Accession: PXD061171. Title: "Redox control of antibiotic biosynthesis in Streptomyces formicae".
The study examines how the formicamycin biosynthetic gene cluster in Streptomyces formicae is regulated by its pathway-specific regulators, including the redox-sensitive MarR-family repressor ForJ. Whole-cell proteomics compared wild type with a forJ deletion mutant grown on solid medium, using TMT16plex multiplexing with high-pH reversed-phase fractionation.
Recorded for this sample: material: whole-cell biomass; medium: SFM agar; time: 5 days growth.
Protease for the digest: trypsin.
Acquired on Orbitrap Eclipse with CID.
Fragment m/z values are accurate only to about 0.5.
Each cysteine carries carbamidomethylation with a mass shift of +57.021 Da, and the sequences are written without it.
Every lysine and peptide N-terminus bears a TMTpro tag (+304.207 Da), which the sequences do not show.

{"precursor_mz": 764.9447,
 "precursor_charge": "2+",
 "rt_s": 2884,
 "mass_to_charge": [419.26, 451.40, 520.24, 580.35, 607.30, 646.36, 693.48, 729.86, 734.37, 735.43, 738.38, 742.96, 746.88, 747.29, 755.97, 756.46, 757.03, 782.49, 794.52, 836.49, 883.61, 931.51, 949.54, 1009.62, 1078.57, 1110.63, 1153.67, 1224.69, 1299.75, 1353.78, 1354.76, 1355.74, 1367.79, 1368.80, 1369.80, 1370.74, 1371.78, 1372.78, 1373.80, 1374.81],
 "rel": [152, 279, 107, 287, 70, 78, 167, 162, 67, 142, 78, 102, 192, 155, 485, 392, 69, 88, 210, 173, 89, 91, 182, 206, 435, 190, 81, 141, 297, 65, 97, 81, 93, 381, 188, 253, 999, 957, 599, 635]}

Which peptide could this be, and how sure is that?
1. NTSQTLEK | 99%

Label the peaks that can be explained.
m/z 755.97: precursor-18^2+
m/z 1078.57: b7
m/z 580.35: y2
m/z 451.40: y1
m/z 794.52: y4
m/z 1009.62: y6
m/z 1110.63: y7
m/z 949.54: b6
m/z 836.49: b5
m/z 693.48: y3
m/z 419.26: b1
m/z 735.43: b4
m/z 520.24: b2
m/z 931.51: b6-18
m/z 607.30: b3

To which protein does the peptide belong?
Alkaline shock protein 23 (KY5_1753c, A0A291Q4V4), residues 8 to 15.